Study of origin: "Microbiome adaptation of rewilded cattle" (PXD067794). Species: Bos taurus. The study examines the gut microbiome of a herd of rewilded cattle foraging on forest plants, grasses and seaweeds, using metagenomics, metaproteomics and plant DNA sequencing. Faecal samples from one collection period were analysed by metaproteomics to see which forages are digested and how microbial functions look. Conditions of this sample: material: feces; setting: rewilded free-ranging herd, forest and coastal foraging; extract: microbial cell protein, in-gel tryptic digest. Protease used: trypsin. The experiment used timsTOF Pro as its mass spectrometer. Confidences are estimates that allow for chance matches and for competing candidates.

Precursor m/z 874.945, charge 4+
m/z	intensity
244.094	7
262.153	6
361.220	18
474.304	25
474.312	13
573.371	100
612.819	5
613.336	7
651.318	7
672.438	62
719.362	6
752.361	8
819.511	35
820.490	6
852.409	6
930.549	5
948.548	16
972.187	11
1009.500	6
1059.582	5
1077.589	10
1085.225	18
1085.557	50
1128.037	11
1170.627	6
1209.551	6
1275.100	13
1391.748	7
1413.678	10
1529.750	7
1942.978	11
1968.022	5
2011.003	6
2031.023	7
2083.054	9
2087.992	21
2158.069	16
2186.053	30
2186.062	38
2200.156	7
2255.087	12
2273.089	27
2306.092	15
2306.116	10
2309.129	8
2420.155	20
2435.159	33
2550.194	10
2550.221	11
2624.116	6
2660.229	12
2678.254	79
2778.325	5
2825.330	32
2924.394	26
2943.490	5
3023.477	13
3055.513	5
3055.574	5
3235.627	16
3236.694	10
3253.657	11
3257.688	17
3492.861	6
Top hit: DQPTIDKIFQDLDADKDGAVSFEEFVVLVSR
Est. probability: 0.99
Modifications: none; Matched intensity: 70%; Bonds covered: 15 of 30; Source protein: Protein S100-A12 (S100A12, P79105); Location: 50-80; Protein's organism: Bos taurus; Neutral mass: 3495.751 Da
Interpreted peaks: 262.153 (y2) | 361.220 (y3) | 474.304 (y4) | 573.371 (y5) | 672.438 (y6) | 819.511 (y7) | 948.548 (y8) | 1077.589 (y9) | 1968.022 (y18) | 2083.054 (y19) | 3055.574 (y27) | 3253.657 (y29) | 1085.225 (y29+++) | 244.094 (b2) | 651.318 (b11++) | 1529.750 (b13) | 2186.062 (b20) | 2273.089 (b21) | 2420.155 (b22) | 1275.100 (b23++) | 2678.254 (b24) | 2825.330 (b25) | 2924.394 (b26) | 3023.477 (b27) | 3235.627 (b29) | 930.549 (y8-H2O) | 1059.582 (y9-H2O) | 3236.694 (y29-NH3) | 2255.087 (b21-H2O) | 1128.037 (b21-H2O++) | 2660.229 (b24-H2O) | 2158.069 (a20) | 1085.557 (y29+++ iso1)